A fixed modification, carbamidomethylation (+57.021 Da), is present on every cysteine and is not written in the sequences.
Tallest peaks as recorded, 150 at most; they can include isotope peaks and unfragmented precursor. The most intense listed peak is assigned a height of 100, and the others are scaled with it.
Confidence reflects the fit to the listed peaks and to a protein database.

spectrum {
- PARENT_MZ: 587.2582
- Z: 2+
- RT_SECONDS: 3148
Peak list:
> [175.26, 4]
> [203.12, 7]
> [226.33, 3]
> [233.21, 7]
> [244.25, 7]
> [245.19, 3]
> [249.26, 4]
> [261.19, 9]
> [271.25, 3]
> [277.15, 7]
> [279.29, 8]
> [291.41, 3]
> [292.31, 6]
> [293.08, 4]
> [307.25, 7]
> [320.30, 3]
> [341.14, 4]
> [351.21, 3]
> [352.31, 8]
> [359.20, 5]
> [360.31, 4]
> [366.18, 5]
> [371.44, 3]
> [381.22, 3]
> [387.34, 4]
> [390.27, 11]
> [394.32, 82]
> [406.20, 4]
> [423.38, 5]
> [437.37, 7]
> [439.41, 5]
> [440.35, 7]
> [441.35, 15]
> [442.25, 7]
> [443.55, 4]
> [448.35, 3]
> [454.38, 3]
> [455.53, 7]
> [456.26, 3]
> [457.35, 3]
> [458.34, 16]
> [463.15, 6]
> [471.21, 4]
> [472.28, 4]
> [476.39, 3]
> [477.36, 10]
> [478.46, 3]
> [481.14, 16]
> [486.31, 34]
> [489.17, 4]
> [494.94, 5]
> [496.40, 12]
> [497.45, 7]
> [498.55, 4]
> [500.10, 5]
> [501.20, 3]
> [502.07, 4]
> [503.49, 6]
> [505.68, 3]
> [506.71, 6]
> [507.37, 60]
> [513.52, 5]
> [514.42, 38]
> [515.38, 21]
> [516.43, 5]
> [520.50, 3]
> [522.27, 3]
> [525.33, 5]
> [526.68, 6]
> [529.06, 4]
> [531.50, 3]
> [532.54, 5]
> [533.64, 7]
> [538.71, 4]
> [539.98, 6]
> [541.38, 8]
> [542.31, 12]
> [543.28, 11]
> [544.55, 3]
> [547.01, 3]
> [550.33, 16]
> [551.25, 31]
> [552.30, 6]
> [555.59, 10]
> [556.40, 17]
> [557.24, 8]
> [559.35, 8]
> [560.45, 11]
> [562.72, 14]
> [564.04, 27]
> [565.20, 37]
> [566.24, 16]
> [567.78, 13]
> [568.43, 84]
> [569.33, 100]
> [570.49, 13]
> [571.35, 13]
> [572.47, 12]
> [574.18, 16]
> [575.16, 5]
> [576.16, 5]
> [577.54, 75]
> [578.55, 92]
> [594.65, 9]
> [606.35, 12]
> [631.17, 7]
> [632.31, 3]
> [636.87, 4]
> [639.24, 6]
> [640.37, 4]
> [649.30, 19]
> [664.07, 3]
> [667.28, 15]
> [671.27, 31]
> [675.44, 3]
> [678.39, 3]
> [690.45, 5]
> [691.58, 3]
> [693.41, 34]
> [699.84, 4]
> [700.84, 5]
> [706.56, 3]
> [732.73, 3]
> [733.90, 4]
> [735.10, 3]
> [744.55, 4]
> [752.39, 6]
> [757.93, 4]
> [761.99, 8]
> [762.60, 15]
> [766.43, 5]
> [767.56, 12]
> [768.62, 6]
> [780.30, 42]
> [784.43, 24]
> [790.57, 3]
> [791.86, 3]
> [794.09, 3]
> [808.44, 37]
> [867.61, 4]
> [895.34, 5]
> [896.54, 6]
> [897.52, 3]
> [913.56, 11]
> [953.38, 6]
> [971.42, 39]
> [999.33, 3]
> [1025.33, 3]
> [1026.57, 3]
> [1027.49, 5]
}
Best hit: SDYDSVISCK
How sure: 99%
Modifications: only the fixed ones
Theoretical neutral mass: 1172.5020 Da
Error: -0.1 ppm
Cleavages seen: 8 of 9
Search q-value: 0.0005
Protein: Nucleoporin NUP120 (NUP120, P35729)
Location: 218-227
Organism: Saccharomyces cerevisiae
Neutral mass: 1172.502 Da
Residues the ladder does not order: S1-D2
Fragment matches:
  203.12 b2
  307.25 y2
  366.18 b3
  394.32 y3
  463.15 b4-H2O
  481.14 b4
  486.31 y8++
  507.37 y4
  550.33 b5-H2O
  568.43 b5
  578.55 p-H2O++
  606.35 y5
  649.30 b6-H2O
  667.28 b6
  675.44 y6-H2O
  693.41 y6
  780.30 b7
  808.44 y7
  971.42 y8
  1027.49 b9

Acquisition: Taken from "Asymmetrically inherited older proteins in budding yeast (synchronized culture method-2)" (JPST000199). Source organism: Saccharomyces cerevisiae. Conditions of this sample: run type: fraction series; material: mother cells; time: one synchronized cell cycle from virgin G1 cells; fraction: 2. Digestion of the proteins employed trypsin. For these measurements the instrument was LTQ Orbitrap. Low-resolution MS/MS; allow 0.5 m/z on fragment masses.